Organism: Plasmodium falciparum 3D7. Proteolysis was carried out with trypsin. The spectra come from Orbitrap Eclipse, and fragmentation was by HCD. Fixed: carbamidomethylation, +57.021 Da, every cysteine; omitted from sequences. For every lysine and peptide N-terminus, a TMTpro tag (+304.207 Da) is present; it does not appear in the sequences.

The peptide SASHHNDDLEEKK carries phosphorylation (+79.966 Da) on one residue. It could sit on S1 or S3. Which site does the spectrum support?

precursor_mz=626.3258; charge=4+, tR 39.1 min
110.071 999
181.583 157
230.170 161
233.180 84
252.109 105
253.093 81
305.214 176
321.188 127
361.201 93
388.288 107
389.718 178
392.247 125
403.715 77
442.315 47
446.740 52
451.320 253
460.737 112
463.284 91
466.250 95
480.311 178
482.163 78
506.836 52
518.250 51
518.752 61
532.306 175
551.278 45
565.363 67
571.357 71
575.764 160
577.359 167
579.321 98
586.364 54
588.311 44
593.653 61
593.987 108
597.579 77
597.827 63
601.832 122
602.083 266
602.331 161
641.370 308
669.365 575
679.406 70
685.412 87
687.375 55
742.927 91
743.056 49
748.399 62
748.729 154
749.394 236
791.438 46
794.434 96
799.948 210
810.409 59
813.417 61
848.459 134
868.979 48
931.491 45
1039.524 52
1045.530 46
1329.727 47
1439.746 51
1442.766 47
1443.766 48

Localization to S3 is in line with b1 at 392.247 and b2 at 463.284; localization to S1 is not. Assigned site S3: SAS(+79.97)HHNDDLEEKK.

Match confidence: high, 99%
Annotation: 451.320 (y1), 442.315 (y2(2+)), 506.836 (y3(2+)), 571.357 (y4(2+)), 685.412 (y6(2+)), 742.927 (y7(2+)), 799.948 (y8(2+)), 579.321 (y9(3+)), 392.247 (b1), 463.284 (b2), 791.438 (y8-NH3(2+)), 532.306 (b3-H3PO4), 669.365 (b4-H3PO4), 403.715 (b5-H3PO4(2+)), 460.737 (b6-H3PO4(2+)), 518.250 (b7-H3PO4(2+)), 575.764 (b8-H3PO4(2+)), 601.832 (precursor-H3PO4(4+)), 252.109 (int. HN), 482.163 (int. HNDD), 110.071 (immonium H), 305.214 (cleaved tag), 518.752 (b7-H3PO4(2+) iso1), 602.083 (precursor-H3PO4(4+) iso1), 602.331 (precursor-H3PO4(4+) iso2)